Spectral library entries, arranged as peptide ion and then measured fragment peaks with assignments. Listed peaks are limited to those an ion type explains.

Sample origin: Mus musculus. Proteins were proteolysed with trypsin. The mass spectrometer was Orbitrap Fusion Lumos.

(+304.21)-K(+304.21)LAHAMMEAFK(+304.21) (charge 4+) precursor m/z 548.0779
104.053	12	Imm-M
110.072	100	Imm-H
120.081	34	Imm-F
209.103	3	internal AH
261.092	3	internal ME
299.700	3	y2++
305.215	31	whole tag
353.572	48	b4+++
369.263	7	b1++
377.252	18	b5+++
420.931	3	b6+++
425.804	15	b2++
451.322	86	y1
461.324	97	b3++
529.856	23	b4++
565.374	14	b5++
598.393	17	y2
630.897	5	b6++
669.433	8	y3
696.414	3	b7++
780.467	3	y4-H2O
798.467	3	y4
Probability: 99%

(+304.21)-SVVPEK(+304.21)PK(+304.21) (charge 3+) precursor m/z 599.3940
305.216	44	whole tag
392.248	39	b1
451.323	34	y1
463.319	8	a2
473.304	10	b2-H2O
490.846	11	y3++
491.319	49	b2
546.360	11	y4-H2O++
548.375	100	y2
562.387	9	a3
590.384	72	b3
603.891	27	y5++
659.408	17	internal PEK(+304.21)
1206.781	26	y5
Probability: 90%

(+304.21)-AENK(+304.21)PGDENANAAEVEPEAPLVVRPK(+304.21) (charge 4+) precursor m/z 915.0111
102.056	16	Imm-E
305.216	27	whole tag
376.253	18	b1
505.296	11	b2
526.329	54	b4++
548.376	27	y2
592.399	31	y8++
619.341	19	b3
660.877	39	b7++
687.455	15	y3-NH3
705.449	83	y10++
716.894	11	b8-NH3++
725.403	30	b8++
782.424	43	b9++
817.943	25	b10++
819.509	11	y12++
874.963	41	b11++
946.000	32	b13++
1010.511	27	b14++
1112.766	64	y7
1183.796	18	y8
1409.900	100	y10
1538.926	26	y11
Probability: 99%

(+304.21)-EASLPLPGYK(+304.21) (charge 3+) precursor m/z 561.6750
102.056	14	Imm-E
136.076	75	Imm-Y
155.082	76	internal PG
305.217	19	whole tag
384.734	14	y4++
434.263	22	b1
451.324	63	y1
505.300	24	b2
574.318	39	b3-H2O
592.328	100	b3
614.380	29	y2
671.407	63	y3
677.414	20	a4
687.398	28	b4-H2O
705.411	86	b4
768.458	28	y4
Probability: 99%

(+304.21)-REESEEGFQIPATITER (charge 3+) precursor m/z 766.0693
101.071	27	Imm-Q
112.088	6	Imm-R-NH3
120.081	25	Imm-F
158.093	7	y1-NH3
175.119	28	y1
252.135	8	internal PAT-H2O
270.147	11	internal PAT
305.216	10	whole tag
518.296	8	y4
532.767	8	b6++
561.276	16	b7++
619.349	16	y5
634.813	19	b8++
690.373	20	y6
698.842	49	b9++
787.433	100	y7
900.520	11	y8
1028.588	7	y9
1121.540	12	b7
1268.617	12	b8
Probability: 99%

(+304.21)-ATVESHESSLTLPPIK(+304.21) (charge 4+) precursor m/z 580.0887
110.072	88	Imm-H
305.216	41	whole tag
331.234	52	y3++
379.762	67	y4++
451.323	100	y1
465.258	48	b6++
477.300	10	b2
529.774	67	b7++
564.408	39	y2
573.295	54	b8++
576.371	15	b3
607.807	71	b9-H2O++
616.809	17	b9++
661.461	84	y3
705.417	29	b4
714.869	66	b11-H2O++
758.514	17	y4
774.437	15	b5-H2O
Probability: 99%